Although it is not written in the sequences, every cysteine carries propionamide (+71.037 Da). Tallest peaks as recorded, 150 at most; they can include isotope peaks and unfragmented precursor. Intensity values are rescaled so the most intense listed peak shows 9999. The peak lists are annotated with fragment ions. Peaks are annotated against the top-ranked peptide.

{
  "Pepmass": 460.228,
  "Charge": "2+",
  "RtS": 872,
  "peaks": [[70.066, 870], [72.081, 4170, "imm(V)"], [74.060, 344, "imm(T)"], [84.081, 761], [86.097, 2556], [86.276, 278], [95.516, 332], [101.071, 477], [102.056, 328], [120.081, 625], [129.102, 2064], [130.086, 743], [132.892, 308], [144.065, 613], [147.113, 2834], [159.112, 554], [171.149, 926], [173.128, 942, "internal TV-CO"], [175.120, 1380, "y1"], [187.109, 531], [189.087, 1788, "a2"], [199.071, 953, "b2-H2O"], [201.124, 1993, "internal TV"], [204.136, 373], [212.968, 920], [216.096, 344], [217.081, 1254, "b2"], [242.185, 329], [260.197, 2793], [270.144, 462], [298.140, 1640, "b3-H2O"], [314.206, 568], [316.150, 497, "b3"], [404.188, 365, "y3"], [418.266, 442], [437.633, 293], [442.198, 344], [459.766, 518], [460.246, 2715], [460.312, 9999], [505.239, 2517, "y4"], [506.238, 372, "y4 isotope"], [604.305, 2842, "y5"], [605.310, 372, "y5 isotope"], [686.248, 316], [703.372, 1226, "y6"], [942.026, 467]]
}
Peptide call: DTVVTNDR
Estimated confidence: 99%
Modified residues: none
Chemical formula: C36H62N12O16
Calculated monoisotopic mass: 918.4407 Da
Bond coverage: 5 of 7
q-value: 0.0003
Species: Bos taurus
Precursor neutral mass: 918.441 Da
Order not fixed by the main ion series: D1-T2, N6-D7

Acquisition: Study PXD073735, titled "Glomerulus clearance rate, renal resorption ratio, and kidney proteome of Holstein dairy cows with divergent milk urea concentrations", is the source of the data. The sample comes from Bos taurus. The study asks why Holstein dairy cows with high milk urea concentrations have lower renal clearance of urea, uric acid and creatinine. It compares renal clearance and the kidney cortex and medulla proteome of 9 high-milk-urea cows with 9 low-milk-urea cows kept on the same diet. The sample: strain: German Holstein; material: kidney cortex and medulla; medium: total mixed ration, 15% crude protein. Protein cleavage by trypsin. For these measurements the instrument was Q Exactive HF.